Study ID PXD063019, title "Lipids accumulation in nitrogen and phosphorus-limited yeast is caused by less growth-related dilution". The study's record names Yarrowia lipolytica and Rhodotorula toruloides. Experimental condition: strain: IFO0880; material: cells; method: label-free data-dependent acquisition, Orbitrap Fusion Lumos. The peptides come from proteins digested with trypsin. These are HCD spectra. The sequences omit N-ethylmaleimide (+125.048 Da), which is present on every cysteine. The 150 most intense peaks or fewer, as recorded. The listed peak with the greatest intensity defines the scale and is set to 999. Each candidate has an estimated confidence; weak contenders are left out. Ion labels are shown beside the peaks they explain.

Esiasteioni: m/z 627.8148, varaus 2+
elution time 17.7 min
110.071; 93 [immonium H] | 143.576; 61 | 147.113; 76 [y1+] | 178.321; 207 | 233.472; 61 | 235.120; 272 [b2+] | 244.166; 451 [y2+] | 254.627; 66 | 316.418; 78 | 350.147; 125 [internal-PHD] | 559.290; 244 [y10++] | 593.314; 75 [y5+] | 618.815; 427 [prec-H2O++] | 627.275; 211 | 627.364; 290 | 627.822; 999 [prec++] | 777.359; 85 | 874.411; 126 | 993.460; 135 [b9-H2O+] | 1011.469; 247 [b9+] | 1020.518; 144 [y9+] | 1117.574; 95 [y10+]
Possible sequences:
1. HPGEQLPHDPK (almost certain)
Mods: none
Formula: C55H83N17O17
Bond coverage: 5 of 10
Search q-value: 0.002
Measured neutral mass: 1253.615 Da